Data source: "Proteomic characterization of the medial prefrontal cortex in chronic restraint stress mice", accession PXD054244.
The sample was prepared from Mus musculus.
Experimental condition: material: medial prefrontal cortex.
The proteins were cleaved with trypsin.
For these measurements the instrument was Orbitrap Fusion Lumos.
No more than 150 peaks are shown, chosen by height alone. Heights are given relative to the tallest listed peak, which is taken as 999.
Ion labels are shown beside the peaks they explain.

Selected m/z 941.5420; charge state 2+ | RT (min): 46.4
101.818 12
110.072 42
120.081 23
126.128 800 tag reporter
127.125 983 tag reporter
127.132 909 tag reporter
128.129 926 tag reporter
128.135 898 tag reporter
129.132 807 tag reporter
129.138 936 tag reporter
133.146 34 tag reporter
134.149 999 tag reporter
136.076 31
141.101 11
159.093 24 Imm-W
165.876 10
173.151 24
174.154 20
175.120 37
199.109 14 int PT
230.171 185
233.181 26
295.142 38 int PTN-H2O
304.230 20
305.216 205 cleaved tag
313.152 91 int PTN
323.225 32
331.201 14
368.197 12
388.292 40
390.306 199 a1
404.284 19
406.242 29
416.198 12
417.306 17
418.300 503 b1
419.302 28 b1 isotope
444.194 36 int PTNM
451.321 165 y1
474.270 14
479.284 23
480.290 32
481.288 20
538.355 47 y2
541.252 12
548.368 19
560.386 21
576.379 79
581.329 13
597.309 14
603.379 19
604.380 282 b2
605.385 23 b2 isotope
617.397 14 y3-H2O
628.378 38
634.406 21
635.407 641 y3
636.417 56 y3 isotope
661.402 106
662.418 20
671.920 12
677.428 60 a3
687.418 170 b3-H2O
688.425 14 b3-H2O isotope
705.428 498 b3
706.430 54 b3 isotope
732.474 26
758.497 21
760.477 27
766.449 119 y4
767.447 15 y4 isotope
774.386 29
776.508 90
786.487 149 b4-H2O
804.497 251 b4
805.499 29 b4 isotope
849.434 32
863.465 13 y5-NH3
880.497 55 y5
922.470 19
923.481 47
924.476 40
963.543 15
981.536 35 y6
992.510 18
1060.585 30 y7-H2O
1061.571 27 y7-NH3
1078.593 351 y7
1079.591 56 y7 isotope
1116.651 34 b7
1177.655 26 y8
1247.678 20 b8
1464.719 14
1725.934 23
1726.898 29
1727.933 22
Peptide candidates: {"[TMTpro]-LWTVPTNMPSK[TMTpro]": "very strong, 99%"}
Molecular formula: C74[13C]14H142N16[15N]4O22S | Error: +0.8 ppm | Backbone bonds with an ion: 10 of 10 | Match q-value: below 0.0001 | Protein: Oligodendrocyte-myelin glycoprotein (Omg, Q63912) | Protein positions: 158-168 | Order not shown by the fragments: none